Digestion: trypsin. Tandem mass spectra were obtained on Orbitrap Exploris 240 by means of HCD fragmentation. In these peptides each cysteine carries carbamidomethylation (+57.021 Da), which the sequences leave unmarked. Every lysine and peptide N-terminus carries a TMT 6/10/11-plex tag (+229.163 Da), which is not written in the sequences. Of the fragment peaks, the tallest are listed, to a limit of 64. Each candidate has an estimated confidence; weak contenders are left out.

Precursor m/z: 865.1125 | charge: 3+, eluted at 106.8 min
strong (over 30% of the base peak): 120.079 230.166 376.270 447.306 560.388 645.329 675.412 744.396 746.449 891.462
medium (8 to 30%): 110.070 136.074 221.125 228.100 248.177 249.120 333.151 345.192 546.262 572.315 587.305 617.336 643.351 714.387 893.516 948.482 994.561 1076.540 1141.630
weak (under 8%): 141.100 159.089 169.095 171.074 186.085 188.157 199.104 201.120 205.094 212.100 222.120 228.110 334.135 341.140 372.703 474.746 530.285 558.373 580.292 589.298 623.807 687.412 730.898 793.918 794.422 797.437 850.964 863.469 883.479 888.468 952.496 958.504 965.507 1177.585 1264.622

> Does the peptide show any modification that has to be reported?
Yes, modified as follows: deamidation on N1.

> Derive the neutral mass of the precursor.
Applying (m/z − 1.00728) × 3 yields 2592.316 Da.

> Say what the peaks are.
y1 = 376.27 | y2 = 447.31 | y3 = 560.39 | y4 = 675.41 | y5 = 746.45 | y6 = 893.52 | y7 = 994.56 | y8 = 1141.63 | b1 = 345.19 | b4 = 546.26 | b5 = 645.33 | b6 = 744.40 | b7 = 891.46 | b8 = 948.48 | b9 = 1076.54 | b10 = 1177.59 | b11 = 1264.62 | a5 = 617.34 | a7 = 863.47 | internal-GQ = 186.09 | internal-FG = 205.09 | internal-TF-CO = 221.13 | internal-TF = 249.12 | internal-FGQ = 333.15 | internal-FAD = 334.14 | F immonium = 120.08 | tag ion = 230.17

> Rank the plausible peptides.
N(deam)GSGVVFGQTSSTFTFADLAK (firm)

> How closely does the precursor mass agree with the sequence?
The m/z should be 865.1232 in theory, so the error is -12.4 ppm.